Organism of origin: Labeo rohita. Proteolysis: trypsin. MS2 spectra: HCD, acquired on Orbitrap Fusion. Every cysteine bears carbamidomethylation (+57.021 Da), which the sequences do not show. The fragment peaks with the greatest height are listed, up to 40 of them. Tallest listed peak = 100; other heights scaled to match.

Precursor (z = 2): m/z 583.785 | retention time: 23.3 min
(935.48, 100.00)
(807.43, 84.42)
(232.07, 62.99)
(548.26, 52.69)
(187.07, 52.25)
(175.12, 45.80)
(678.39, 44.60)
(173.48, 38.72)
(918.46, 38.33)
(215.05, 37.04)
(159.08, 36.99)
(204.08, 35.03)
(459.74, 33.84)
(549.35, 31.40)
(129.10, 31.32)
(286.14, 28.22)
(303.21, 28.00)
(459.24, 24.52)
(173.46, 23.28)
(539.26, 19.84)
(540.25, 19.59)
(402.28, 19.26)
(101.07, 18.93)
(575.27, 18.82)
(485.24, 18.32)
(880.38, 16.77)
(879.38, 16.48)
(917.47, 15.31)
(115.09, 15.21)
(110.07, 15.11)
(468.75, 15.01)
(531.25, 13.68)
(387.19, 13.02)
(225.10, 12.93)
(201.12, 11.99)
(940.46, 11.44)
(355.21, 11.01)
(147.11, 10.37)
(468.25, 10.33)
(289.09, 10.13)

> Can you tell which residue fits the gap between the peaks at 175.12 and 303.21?
Subtraction gives 128.09, which matches the residue mass of lysine (K) (128.09).

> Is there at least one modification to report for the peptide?
No modification to report.

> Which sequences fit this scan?
ACQEEFVKR [99%]

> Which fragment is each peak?
| m/z | ion |
|---|---|
| 101.07 | Q immonium |
| 175.12 | y1 |
| 204.08 | a2 |
| 232.07 | b2 |
| 289.09 | internal CQ |
| 303.21 | y2 |
| 402.28 | y3 |
| 459.24 | y7-H2O++ |
| 459.74 | y7-NH3++ |
| 468.25 | y7++ |
| 539.26 | y8-H2O++ |
| 548.26 | y8++ |
| 549.35 | y4 |
| 575.27 | precursor-NH3++ |
| 678.39 | y5 |
| 807.43 | y6 |
| 917.47 | y7-H2O |
| 918.46 | y7-NH3 |
| 935.48 | y7 |

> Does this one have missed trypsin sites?
The number of missed sites is 1: after K8.

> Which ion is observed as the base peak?
The identity of the m/z 935.48 peak is y7: the last 7 residues (QEEFVKR), charge 1+.

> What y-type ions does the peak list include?
y1, y2, y3, y4, y5, y6, y7 and y8.